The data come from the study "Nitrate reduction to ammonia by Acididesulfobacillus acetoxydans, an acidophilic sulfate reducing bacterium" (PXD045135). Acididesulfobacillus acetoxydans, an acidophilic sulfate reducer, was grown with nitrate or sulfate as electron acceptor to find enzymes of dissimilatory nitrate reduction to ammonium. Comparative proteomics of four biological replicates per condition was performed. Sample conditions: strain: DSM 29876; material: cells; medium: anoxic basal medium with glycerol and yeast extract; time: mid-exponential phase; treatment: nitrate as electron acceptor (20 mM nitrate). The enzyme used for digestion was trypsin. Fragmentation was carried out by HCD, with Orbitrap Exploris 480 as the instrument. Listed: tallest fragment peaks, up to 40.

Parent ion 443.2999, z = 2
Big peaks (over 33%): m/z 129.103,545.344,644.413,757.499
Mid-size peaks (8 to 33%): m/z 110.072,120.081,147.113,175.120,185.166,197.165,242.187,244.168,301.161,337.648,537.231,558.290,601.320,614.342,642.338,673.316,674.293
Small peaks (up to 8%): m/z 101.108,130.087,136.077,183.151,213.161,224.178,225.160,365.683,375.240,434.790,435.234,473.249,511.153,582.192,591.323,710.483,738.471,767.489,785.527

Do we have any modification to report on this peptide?
No modification to report.

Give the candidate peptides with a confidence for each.
KLVGIISR
Match probability: 0.95

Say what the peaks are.
mz,ion
175.12,y(1)
375.24,y(3)
545.34,y(5)
644.41,y(6)
757.50,y(7)
242.19,b(2)
224.18,b(2)-H2O
225.16,b(2)-NH3
101.11,a(1)
434.79,p-NH3 2+